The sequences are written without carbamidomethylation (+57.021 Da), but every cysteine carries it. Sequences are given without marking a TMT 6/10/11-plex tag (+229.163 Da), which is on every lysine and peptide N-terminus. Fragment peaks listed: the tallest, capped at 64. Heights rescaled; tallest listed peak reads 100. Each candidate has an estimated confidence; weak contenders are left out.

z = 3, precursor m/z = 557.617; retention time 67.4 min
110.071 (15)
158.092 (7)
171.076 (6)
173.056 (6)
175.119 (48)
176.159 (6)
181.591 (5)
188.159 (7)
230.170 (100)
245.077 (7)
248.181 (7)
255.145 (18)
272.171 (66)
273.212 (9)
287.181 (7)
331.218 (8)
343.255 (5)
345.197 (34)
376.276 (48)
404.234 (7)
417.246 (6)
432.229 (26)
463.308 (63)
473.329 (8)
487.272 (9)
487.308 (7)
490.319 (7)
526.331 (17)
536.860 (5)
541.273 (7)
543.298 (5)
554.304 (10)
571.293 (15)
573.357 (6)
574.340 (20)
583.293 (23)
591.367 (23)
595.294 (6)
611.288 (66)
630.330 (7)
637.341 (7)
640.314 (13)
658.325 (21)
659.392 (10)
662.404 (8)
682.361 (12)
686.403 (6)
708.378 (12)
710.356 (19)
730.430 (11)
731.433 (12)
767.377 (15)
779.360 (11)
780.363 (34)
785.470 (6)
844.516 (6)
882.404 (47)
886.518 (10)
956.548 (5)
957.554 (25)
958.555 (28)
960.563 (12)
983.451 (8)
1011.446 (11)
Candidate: DPESLQAM[Oxidation]HLER
Estimated probability: 99%
Modified residues: oxidation on M8
Elemental formula: C67[13C]4H116N19[15N]O24S
Order taken from the database: P2-E3, L5-M8, L10-E11
Peak identities: 110.071 = immonium H; 158.092 = y1-NH3; 175.119 = y1; 230.170 = intact tag; 345.197 = b1; 417.246 = y3; 543.298 = a3; 554.304 = y4; 571.293 = b3; 630.330 = a4; 637.341 = y5-CH4SO; 640.314 = b4-H2O; 658.325 = b4; 708.378 = y6-CH4SO

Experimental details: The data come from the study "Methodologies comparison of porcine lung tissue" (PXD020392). Sample species: Sus scrofa domesticus. Lung proteins extracted by boiling in SDS/NP-40 lysis buffer, BCA and in-gel quantitation, TMT 11-plex labelling, peptide fractionation, Orbitrap LC-MS with MS2, SPS-MS3 or RTS-MS3 acquisition. Sample conditions: material: lung tissue; tmt mix: control and hydrogen sulfide inhalation lung samples; fraction: fraction 4. Digestion enzyme: trypsin. MS2 spectra: HCD, acquired on Orbitrap Fusion Lumos.